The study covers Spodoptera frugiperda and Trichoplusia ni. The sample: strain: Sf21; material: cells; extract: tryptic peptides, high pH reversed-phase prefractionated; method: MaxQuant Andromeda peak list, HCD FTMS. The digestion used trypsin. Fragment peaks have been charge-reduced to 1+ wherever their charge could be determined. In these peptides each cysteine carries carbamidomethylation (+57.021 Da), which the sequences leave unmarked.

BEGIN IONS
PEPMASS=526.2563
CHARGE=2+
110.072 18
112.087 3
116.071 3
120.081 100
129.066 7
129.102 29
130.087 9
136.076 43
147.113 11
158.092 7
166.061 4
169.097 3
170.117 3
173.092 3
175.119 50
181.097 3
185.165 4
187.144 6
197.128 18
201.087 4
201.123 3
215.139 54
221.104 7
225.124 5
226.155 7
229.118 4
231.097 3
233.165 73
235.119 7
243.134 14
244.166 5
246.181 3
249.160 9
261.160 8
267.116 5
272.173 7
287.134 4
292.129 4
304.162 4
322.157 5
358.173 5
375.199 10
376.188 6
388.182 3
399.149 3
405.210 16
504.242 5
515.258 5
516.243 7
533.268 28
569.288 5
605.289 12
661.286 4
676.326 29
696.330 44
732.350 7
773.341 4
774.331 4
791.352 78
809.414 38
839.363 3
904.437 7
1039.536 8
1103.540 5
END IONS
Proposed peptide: FIDATEAER
Certainty: confident, 99%
Molecular formula: C45H70N12O17; Calculated mass: 1050.4982 Da; Precursor mass error: -0.1 ppm; Termini: one end was not made by the enzyme; Residues the ladder does not order: none
Peak identities:
ion	m/z
y1 +R	175.119
y2 +E	304.162
y3 +A	375.199
y4 +E	504.242
y5 +T	605.289
y6 +A	676.326
y7 +D	791.352
y8 +I	904.437
b2 +FI	261.160
b3 +D	376.188
y1-NH3	158.092
y2-NH3	287.134
y7-H2O	773.341
y7-NH3	774.331
b3-H2O	358.173
a2	233.165
AT internal	173.092
EA internal	201.087
ID-CO internal	201.123
ID internal	229.118
TE internal	231.097
R-NH3 immonium	112.087
F immonium	120.081